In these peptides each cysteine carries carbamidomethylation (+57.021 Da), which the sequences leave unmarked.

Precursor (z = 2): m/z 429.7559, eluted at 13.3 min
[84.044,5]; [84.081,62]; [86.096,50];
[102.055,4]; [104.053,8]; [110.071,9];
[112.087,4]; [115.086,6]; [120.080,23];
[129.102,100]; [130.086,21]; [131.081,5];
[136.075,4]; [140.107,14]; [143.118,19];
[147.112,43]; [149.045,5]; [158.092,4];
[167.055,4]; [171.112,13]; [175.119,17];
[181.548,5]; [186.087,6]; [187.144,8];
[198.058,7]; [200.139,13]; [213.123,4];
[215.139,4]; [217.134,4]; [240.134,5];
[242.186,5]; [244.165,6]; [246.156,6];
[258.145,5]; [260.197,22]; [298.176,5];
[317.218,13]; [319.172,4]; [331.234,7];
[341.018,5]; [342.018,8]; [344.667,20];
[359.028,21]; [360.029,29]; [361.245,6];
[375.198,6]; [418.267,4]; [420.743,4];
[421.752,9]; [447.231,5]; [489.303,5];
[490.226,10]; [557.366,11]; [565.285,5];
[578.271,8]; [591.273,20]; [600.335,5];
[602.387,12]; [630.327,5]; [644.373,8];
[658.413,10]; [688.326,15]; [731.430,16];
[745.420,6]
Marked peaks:
* 147.112 = y1 +K
* 331.234 = y2 +K(prop)
* 644.373 = y6
* 745.420 = y7 +T
* 215.139 = b2 +IT
* 129.102 = y1-H2O
* 130.086 = y1-NH3
* 187.144 = a2
* 244.165 = a3
* 84.081 = K-NH3 immonium
* 86.096 = L/I immonium
ID: ITGANAK(prop)K, probability 60%
Neutral mass: 857.497 Da

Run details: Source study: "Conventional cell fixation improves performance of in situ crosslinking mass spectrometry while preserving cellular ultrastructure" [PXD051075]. Species listed for the study: Escherichia coli and Homo sapiens. Recorded for this sample: strain: A549; material: cells; treatment: no fixation; dose: 1 mM labeling reagent; time: 30 min labeling; medium: Ham's F-12K with 10% FBS. Protease used: trypsin. Instrument: Orbitrap Eclipse (fragmentation by HCD).